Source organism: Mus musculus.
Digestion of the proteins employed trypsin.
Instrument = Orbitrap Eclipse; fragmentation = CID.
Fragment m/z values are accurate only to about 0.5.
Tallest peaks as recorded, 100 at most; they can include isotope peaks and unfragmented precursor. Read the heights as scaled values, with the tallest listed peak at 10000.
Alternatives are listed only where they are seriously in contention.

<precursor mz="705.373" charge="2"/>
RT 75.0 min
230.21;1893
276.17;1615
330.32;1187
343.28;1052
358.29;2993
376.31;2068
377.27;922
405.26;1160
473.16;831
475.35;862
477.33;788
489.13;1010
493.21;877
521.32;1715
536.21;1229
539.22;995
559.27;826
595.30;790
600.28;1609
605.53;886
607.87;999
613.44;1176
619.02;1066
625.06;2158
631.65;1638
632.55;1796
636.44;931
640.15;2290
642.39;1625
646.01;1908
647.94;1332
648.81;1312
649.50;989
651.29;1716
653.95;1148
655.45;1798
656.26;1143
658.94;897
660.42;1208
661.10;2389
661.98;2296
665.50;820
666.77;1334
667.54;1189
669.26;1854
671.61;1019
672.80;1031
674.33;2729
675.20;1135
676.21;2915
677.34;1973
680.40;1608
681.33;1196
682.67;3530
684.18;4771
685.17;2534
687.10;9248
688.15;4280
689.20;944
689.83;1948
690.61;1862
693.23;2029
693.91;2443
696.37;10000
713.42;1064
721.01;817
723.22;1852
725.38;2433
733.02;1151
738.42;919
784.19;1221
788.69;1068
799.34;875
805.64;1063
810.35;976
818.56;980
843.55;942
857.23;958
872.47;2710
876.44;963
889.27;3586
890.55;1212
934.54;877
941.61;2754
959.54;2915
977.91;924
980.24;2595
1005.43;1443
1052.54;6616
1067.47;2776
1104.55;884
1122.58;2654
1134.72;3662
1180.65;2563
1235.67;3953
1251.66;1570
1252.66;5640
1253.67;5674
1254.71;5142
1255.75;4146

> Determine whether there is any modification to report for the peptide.
Yes, namely a TMT 6/10/11-plex tag on the N-terminus.

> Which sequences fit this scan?
[+229.1629]-QYGFFSYLR, probability 99%

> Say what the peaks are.
330.32 a1+, 343.28 y5++, 358.29 b1+, 521.32 b2+, 696.37 prec-H2O++, 725.38 b4+, 872.47 b5+, 959.54 b6+, 1052.54 y8+, 1104.55 b7-H2O+, 1122.58 b7+, 1235.67 b8+

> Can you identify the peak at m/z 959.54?
Identity of m/z 959.54: b6+ - the first 6 residues (QYGFFS), charge 1+.

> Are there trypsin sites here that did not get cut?
Missed cleavages: none.

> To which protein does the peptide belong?
Structural maintenance of chromosomes protein 5 (Smc5, Q8CG46), residues 559 to 567.

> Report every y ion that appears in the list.
y5 and y8.